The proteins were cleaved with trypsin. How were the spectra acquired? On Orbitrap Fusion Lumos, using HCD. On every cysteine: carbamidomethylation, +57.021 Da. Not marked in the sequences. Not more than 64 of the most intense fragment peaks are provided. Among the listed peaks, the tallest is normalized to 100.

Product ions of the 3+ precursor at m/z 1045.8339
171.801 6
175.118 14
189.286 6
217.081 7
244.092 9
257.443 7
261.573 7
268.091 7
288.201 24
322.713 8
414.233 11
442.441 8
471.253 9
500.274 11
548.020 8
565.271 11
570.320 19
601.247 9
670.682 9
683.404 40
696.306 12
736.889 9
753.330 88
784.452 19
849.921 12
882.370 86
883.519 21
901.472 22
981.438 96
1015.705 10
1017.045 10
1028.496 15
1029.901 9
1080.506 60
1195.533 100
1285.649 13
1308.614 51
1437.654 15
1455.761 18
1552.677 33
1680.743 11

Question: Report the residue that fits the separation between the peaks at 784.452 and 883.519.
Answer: Peak-to-peak difference 99.067; matches valine (V), residue mass 99.068.

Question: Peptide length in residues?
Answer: Number of residues: 29.

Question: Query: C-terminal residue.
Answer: Arginine, written R.

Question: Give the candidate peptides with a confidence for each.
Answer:
1) VGKEGVITVEDGTGLQDELDVVEGMQFDR (0.99)

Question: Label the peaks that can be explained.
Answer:
175.118  y1
565.271  y4
696.306  y5
753.330  y6
882.370  y7
981.438  y8
1080.506  y9
1195.533  y10
1308.614  y11
1437.654  y12
1552.677  y13
1680.743  y14
414.233  b4
471.253  b5
570.320  b6
683.404  b7
784.452  b8
883.519  b9
1285.649  b13
1455.761  b15
849.921  b17 2+
1028.496  b20 2+
244.092  internal QD

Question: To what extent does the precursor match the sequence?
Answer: Theoretical m/z 1045.8432; mass error -8.9 ppm.

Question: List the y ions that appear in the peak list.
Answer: y1, y4, y5, y6, y7, y8, y9, y10, y11, y12, y13 and y14.

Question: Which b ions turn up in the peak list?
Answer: b4, b5, b6, b7, b8, b9, b13, b15, b17 and b20.

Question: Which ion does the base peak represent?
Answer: The signal at m/z 1195.533 is annotated y10: the last 10 residues (DVVEGMQFDR), charge 1+.